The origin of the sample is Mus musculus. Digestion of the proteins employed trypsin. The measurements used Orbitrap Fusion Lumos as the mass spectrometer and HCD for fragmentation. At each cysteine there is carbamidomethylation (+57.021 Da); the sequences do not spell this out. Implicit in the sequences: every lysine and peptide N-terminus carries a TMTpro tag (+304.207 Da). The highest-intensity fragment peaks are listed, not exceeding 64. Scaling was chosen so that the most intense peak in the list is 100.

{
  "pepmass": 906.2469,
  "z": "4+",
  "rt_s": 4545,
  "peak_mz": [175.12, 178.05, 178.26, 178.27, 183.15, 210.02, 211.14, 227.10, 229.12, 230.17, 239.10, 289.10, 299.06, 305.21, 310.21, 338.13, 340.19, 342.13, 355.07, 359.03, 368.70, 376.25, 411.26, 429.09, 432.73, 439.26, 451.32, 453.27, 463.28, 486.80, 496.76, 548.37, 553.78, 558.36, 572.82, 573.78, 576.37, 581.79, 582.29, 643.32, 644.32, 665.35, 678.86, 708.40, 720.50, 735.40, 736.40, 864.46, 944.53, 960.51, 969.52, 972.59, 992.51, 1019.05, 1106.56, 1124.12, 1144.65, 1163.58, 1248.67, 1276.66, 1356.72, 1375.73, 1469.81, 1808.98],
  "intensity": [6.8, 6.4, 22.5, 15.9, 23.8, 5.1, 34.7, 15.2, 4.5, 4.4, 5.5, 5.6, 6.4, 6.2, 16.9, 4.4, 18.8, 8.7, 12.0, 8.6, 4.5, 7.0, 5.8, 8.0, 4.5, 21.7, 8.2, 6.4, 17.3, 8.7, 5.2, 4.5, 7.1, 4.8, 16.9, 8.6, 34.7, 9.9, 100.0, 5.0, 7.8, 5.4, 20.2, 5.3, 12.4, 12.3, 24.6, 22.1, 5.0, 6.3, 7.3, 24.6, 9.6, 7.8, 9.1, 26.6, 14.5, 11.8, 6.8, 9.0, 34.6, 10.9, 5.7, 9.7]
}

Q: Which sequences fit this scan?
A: ASICQQNGIVPIVEPEILPDGDHDLKR [high]

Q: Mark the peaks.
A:
- y1, 175.12
- int. PI-CO, 183.15
- int. PI, 211.14
- int. EP, 227.10
- int. VE, 229.12
- int. CQ, 289.10
- cleaved tag, 305.21
- int. IVP, 310.21
- int. PEI, 340.19
- b1, 376.25
- int. PIVE, 439.26
- b2, 463.28
- y5(2+), 486.80
- a3, 548.37
- b3-H2O, 558.36
- y7(2+), 572.82
- b3, 576.37
- int. PIVEPE, 665.35
- y9(2+), 678.86
- a4, 708.40
- y3, 720.50
- y10(2+), 735.40
- b4, 736.40
- b5, 864.46
- y14-H2O(2+), 960.51
- y14(2+), 969.52
- y5, 972.59
- b6, 992.51
- y15(2+), 1019.05
- b7, 1106.56
- y17(2+), 1124.12
- y7, 1144.65
- b8, 1163.58
- a9, 1248.67
- b9, 1276.66
- y9, 1356.72
- b10, 1375.73
- y10, 1469.81
- y13, 1808.98

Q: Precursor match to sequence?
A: theoretical_mz=906.2443; error=+2.9 ppm.

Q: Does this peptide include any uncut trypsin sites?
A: 1 missed, following K26.

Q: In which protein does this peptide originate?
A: Fructose-bisphosphate aldolase C (Aldoc, P05063), residues 175 to 201; the same sequence is also encoded elsewhere (other genes: 1).

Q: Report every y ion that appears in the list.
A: y1, y3, y5, y7, y9, y10, y13, y14, y15 and y17.